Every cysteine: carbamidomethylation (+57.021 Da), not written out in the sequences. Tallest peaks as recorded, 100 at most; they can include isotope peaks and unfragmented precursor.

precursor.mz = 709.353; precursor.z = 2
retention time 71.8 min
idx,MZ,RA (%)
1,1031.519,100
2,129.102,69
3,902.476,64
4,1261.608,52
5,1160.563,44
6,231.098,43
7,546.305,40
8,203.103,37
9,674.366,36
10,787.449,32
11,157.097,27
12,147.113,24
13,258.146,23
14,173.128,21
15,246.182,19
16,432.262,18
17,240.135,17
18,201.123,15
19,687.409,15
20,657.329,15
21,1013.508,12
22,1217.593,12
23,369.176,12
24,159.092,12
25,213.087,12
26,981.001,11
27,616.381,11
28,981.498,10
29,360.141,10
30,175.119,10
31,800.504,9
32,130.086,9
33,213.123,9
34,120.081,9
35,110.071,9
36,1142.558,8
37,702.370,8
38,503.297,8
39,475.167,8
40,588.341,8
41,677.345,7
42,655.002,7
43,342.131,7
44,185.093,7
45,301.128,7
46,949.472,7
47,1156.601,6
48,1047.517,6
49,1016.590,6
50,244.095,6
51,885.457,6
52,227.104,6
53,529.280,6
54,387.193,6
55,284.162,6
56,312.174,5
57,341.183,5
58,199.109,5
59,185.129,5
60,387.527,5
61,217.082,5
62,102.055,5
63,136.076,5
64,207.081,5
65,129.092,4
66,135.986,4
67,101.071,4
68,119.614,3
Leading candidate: GVTEEDLQNWVK (99%)
Mods: none
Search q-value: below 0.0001
Source protein: Transmembrane protein (TGME49_304500, A0A125YXJ4)
Organism: Toxoplasma gondii
Measured neutral mass: 1416.691 Da
Ion assignments: imm(Q) 101.071 | imm(E) 102.055 | a2 129.102 | y1-NH3 130.086 | y1 147.113 | b2 157.097 | imm(W) 159.092 | internal VT-CO 173.128 | internal VT 201.123 | internal TE-CO 203.103 | internal TE-H2O 213.087 | internal TE 231.098 | b3-H2O 240.135 | y2 246.182 | b3 258.146 | internal NW 301.128 | internal TEE-H2O 342.131 | internal TEE 360.141 | b4-H2O 369.176 | y3 432.262 | internal TEED 475.167 | y4-NH3 529.280 | y4 546.305 | y5 674.366 | y6 787.449 | y7-NH3 885.457 | y7 902.476 | y8-H2O 1013.508 | y8 1031.519 | y9-H2O 1142.558 | y9 1160.563 | y10 1261.608

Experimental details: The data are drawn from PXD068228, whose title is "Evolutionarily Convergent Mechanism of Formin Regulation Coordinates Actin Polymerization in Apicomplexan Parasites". The biological source of the sample is Toxoplasma gondii ME49. Experimental condition: strain: ME49; extract: in-gel tryptic digest. The proteins were cleaved with trypsin. The instrument in this experiment was Orbitrap Eclipse.